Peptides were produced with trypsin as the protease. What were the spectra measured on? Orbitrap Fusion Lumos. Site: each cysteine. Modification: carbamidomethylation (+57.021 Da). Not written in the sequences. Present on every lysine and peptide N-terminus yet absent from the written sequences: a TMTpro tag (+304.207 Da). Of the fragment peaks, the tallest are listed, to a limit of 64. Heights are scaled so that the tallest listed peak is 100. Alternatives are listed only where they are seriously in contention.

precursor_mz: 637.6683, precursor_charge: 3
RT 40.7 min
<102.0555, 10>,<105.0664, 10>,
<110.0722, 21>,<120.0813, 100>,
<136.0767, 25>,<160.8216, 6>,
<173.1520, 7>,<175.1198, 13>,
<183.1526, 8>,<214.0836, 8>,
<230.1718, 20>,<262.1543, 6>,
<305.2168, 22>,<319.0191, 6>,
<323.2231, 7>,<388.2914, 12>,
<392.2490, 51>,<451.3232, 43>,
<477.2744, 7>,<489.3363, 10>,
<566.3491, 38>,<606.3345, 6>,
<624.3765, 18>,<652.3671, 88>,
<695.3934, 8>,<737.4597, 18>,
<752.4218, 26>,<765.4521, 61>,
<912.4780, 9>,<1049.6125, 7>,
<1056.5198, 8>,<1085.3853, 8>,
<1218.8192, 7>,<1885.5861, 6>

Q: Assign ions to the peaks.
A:
| m/z | ion |
|---|---|
| 451.3232 | y1+ |
| 566.3491 | y2+ |
| 695.3934 | y3+ |
| 752.4218 | y4+ |
| 392.2490 | b1+ |
| 652.3671 | b3+ |
| 765.4521 | b4+ |
| 624.3765 | a3+ |
| 737.4597 | a4+ |
| 102.0555 | immonium E |
| 120.0813 | immonium F |
| 136.0767 | immonium Y |
| 305.2168 | intact tag |

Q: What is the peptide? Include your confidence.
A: SPYLFSCGEDK
How sure: high